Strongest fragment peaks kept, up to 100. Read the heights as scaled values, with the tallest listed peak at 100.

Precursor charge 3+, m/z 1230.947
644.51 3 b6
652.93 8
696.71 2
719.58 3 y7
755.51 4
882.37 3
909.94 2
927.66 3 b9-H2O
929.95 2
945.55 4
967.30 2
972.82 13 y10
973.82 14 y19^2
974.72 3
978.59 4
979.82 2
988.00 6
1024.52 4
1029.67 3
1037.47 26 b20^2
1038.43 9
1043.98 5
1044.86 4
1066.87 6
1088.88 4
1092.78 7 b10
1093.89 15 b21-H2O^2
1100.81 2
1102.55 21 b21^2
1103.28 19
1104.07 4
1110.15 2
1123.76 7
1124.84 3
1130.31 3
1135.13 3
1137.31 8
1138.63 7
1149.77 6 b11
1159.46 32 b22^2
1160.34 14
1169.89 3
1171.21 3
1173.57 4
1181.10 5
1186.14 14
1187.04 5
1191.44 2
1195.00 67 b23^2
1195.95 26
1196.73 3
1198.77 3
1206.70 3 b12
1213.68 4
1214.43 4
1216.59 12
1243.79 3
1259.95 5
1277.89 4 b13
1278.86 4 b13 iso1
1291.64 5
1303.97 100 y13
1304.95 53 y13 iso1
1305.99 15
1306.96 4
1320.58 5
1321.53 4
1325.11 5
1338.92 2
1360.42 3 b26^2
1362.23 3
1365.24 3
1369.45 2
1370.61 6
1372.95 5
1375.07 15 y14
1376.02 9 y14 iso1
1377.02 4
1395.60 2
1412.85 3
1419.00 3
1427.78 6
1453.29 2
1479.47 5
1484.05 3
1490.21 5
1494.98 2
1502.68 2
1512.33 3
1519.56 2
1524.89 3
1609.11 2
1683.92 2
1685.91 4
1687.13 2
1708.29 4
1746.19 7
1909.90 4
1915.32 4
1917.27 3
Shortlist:
1. LGSEQEGPFFGGASFSFLDVMLAPYAPGVVGVM[Oxidation]GLK | high
PTMs: oxidation on M33; Calculated monoisotopic mass: 3689.8150 Da; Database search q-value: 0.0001

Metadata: The biological material was derived from Selaginella moellendorffii. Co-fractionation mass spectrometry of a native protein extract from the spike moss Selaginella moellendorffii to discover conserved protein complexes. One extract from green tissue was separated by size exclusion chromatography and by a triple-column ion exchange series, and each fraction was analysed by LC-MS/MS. Protein cleavage by trypsin. Acquisition instrument: Orbitrap Fusion Lumos. The fragment scans are low resolution (about ±0.5 m/z).